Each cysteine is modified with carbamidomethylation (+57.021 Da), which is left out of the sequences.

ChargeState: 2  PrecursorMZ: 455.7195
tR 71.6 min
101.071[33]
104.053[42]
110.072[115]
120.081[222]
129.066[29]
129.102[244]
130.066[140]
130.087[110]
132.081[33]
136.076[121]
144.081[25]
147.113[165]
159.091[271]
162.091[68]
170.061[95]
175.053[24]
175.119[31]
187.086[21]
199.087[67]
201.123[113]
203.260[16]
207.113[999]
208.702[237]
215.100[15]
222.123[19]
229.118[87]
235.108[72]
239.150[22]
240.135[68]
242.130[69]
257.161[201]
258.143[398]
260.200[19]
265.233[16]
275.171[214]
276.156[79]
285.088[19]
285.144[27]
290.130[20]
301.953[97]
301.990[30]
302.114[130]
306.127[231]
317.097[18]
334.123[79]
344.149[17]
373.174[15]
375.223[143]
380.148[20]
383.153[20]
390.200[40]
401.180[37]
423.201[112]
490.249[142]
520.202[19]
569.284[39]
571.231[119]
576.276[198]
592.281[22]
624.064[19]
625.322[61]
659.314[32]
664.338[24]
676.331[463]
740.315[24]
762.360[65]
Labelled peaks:
- immonium F, 120.081
- y1-H2O, 129.102
- y1-NH3, 130.087
- y1, 147.113
- immonium W, 159.091
- internal-VE-CO, 201.123
- a2, 207.113
- internal-DV, 215.100
- internal-VE, 229.118
- b2, 235.108
- y2-H2O, 258.143
- y2, 276.156
- internal-WD, 302.114
- y3, 375.223
- internal-WDV, 401.180
- y4, 490.249
- y5, 676.331
Possible sequences: {"SFWDVEK": "firm, 98%"}
Monoisotopic mass: 909.4232 Da
Error: +1.3 ppm
Cleavages seen: 5 of 6
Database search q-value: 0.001
Order taken from the database: S1-F2

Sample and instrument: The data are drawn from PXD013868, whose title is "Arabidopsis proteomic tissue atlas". Derived from Arabidopsis thaliana. Experimental condition: strain: Columbia-0; genotype: wild type. enzyme=trypsin. Mass spectrometer: Q Exactive HF. Fragmentation method: HCD.